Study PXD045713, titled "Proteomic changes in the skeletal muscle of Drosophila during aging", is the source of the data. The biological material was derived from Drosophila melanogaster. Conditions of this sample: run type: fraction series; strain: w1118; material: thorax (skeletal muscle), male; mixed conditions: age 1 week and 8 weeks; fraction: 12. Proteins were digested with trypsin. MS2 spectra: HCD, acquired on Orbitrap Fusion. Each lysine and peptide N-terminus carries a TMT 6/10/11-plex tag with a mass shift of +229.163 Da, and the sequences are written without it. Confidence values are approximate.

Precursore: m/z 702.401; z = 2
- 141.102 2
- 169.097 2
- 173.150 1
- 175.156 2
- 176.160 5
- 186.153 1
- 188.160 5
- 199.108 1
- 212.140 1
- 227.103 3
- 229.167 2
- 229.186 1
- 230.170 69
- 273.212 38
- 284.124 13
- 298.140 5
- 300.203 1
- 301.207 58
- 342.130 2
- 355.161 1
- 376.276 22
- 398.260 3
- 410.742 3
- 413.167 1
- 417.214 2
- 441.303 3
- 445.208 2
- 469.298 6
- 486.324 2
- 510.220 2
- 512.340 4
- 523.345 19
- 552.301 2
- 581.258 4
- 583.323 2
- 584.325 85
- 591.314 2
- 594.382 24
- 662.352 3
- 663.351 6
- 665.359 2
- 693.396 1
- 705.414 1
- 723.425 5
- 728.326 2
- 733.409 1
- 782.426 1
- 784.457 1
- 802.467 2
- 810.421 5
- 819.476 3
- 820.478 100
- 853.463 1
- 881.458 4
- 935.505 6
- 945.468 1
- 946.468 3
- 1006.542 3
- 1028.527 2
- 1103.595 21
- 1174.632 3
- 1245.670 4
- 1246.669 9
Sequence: APADPEAFK
Assignment confidence: near certain, 99%
Not ruled out: nothing close
Theoretical neutral mass: 1402.7862 Da | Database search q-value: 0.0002 | Protein: Glutathione S-transferase D1 (GstD1, P20432) | Position in protein: 121-129 | Measured neutral mass: 1402.787 Da | Order not fixed by the main ion series: none
Fragment assignments:
- 141.102 2 internal-PA-CO
- 169.097 2 internal-PA
- 173.150 1 unassigned
- 175.156 2 unassigned
- 176.160 5 unassigned
- 186.153 1 unassigned
- 188.160 5 unassigned
- 199.108 1 internal-PE-CO
- 212.140 1 unassigned
- 227.103 3 internal-PE
- 229.167 2 unassigned
- 229.186 1 unassigned
- 230.170 69 cleaved tag
- 273.212 38 a1
- 284.124 13 internal-PAD
- 298.140 5 internal-PEA
- 300.203 1 unassigned
- 301.207 58 b1
- 342.130 2 internal-DPE
- 355.161 1 unassigned
- 376.276 22 y1
- 398.260 3 b2
- 410.742 3 y5^2
- 413.167 1 internal-ADPE
- 417.214 2 unassigned
- 441.303 3 a3
- 445.208 2 internal-PEAF
- 469.298 6 b3
- 486.324 2 unassigned
- 510.220 2 internal-PADPE
- 512.340 4 unassigned
- 523.345 19 y2
- 552.301 2 y8^2
- 581.258 4 internal-PADPEA
- 583.323 2 unassigned
- 584.325 85 b4
- 591.314 2 unassigned
- 594.382 24 y3
- 662.352 3 unassigned
- 663.351 6 unassigned
- 665.359 2 unassigned
- 693.396 1 p-H2O^2
- 705.414 1 y4-H2O
- 723.425 5 y4
- 728.326 2 unassigned
- 733.409 1 unassigned
- 782.426 1 a6
- 784.457 1 unassigned
- 802.467 2 y5-H2O
- 810.421 5 b6
- 819.476 3 unassigned
- 820.478 100 y5
- 853.463 1 a7
- 881.458 4 b7
- 935.505 6 y6
- 945.468 1 unassigned
- 946.468 3 unassigned
- 1006.542 3 y7
- 1028.527 2 b8
- 1103.595 21 y8
- 1174.632 3 unassigned
- 1245.670 4 unassigned
- 1246.669 9 unassigned